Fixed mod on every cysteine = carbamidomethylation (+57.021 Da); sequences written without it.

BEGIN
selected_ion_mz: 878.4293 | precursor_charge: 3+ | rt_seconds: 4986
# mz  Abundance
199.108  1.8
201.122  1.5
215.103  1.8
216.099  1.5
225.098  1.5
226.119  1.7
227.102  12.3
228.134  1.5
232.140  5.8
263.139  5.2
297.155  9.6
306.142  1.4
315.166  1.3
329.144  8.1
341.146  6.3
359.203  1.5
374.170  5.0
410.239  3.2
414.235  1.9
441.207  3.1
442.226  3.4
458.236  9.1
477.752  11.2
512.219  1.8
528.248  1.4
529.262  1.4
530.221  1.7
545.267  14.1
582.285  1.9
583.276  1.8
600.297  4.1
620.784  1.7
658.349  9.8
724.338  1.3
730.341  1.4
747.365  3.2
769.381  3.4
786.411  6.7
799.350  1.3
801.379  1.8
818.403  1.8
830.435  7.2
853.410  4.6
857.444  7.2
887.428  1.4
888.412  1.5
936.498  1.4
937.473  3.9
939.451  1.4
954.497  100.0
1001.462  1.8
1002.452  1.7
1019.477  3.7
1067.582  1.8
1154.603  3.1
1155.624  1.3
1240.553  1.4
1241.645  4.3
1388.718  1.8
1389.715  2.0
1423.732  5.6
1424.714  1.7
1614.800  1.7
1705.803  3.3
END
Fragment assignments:
ion	m/z
y2 +GR	232.140
y4 +PE	458.236
y5 +S	545.267
y6 +I	658.349
y7 +Q	786.411
y8 +A	857.444
y9 +P	954.497
y9 2+	477.752
y10 +I	1067.582
y11 +S	1154.603
y12 +S	1241.645
y13 +F	1388.718
y15 +PE	1614.800
b2 +VD	215.103
b3 +N	329.144
b4 +L	442.226
b5 +S	529.262
b6 +A	600.297
b7 +F	747.365
b8 +A	818.403
b10 +SN	1019.477
y4-NH3	441.207
y7-NH3	769.381
y9-NH3	937.473
b6-H2O	582.285
b6-NH3	583.276
b7-NH3	730.341
b8-NH3	801.379
b9-H2O	887.428
b9-NH3	888.412
b10-H2O	1001.462
b10-NH3	1002.452
a4	414.235
PE-CO internal	199.108
LS internal	201.122
PE internal	227.102
NL internal	228.134
PAQ internal	297.155
SAF internal	306.142
NLS internal	315.166
NPE internal	341.146
PEF internal	374.170
IPAQ internal	410.239
y13 M+1	1389.715
Best candidate: VDNLSAFASNPEFSSIPAQISPEGR
Probability correct: 99%
Formula: C115H177N31O40; Mass error: -4.1 ppm; Share of listed intensity explained: 85%; Protein match: Talin-1 (TLN1, Q9Y490); Location: 1569-1593; Taxon: Homo sapiens; Observed mass: 2632.266 Da; Order taken from the database: V1-D2, S9-N10, P11-E12, P22-E23, G24-R25

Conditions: Species of origin: Homo sapiens. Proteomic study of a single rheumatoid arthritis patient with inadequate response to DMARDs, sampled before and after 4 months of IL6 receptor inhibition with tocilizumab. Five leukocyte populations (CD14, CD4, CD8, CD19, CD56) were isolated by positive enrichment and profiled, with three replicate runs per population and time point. The peptide ions were fragmented by HCD.